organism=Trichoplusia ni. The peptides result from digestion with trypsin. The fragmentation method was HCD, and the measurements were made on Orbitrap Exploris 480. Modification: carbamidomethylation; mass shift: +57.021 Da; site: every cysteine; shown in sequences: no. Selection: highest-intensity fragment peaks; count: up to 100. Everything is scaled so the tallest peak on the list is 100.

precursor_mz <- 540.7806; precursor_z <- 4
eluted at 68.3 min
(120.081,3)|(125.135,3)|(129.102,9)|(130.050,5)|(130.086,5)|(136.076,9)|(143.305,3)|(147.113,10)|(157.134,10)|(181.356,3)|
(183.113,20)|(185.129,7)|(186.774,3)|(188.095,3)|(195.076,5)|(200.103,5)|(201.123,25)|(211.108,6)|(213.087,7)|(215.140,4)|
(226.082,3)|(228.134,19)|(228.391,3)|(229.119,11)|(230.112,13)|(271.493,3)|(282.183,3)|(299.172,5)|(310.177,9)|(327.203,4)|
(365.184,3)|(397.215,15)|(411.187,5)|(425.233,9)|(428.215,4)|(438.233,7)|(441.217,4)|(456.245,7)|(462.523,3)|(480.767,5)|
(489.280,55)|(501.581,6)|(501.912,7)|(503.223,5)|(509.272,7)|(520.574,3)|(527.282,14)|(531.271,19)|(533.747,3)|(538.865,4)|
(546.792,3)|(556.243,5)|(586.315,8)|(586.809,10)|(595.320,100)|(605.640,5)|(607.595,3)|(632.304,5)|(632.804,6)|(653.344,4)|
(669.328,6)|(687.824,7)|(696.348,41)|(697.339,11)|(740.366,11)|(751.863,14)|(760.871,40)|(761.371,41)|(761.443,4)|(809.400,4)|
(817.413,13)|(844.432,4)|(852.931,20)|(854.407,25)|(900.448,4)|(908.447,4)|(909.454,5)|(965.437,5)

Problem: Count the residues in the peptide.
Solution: 18 residues in total.

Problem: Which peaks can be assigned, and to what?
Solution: immonium F 120.081, y_1-H2O 129.102, y_1-NH3 130.086, y_1 147.113, int AL-CO 157.134, int AL 185.129, int QA 200.103, a_2 201.123, b_2-H2O 211.108, int DP 213.087, int VQ 228.134, b_2 229.119, int VQA 299.172, b_3-H2O 310.177, int VVQ 327.203, y_9+++ 397.215, b_4-H2O 438.233, b_4 456.245, y_7-NH3++ 480.767, y_7++ 489.280, b_5-H2O 509.272, b_5 527.282, y_8++ 546.792, y_9-H2O++ 586.315, y_9-NH3++ 586.809, y_9++ 595.320, y_11++ 696.348, y_12-H2O++ 751.863, y_12++ 760.871, y_12++ iso1 761.371, y_13++ 817.413, y_14++ 852.931, y_15-NH3++ 908.447

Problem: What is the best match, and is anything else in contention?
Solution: EVVQALESDPDFRERLEK
Conf.: 99%

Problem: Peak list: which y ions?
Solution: y1, y7, y8, y9, y11, y12, y13 and y14.

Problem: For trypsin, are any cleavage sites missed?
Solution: Yes, 2; the enzyme did not cut after R13 and R15.

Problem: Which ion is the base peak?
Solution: The ion y_9++ gives the peak at m/z 595.320; it corresponds to the last 9 residues (PDFRERLEK), charge 2+.